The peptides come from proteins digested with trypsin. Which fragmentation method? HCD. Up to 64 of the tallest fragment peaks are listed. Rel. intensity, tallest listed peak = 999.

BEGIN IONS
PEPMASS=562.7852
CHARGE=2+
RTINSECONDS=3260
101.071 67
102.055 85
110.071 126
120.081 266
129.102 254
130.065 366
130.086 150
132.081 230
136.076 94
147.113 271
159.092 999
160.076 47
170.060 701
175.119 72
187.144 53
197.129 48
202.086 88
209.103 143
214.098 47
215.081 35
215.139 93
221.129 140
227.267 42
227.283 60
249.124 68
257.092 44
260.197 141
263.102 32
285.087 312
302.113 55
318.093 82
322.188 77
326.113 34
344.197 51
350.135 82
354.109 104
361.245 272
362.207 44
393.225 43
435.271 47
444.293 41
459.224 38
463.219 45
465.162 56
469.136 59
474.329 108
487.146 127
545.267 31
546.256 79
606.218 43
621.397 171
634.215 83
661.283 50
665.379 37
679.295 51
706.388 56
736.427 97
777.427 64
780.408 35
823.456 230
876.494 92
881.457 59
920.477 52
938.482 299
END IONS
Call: WDSDFLTLK (very high)
Mass error: +0.8 ppm
Bonds covered: 8 of 8
Residues the ladder does not order: none
Identified fragments: 147.113 is y1; 260.197 is y2; 361.245 is y3; 474.329 is y4; 621.397 is y5; 736.427 is y6; 823.456 is y7; 938.482 is y8; 302.113 is b2; 129.102 is y1-H2O; 130.086 is y1-NH3; 920.477 is y8-H2O; 318.093 is internal DSD; 344.197 is internal FLT-H2O; 350.135 is internal SDF; 362.207 is internal FLT; 463.219 is internal SDFL; 465.162 is internal DSDF; 120.081 is imm(F); 159.092 is imm(W)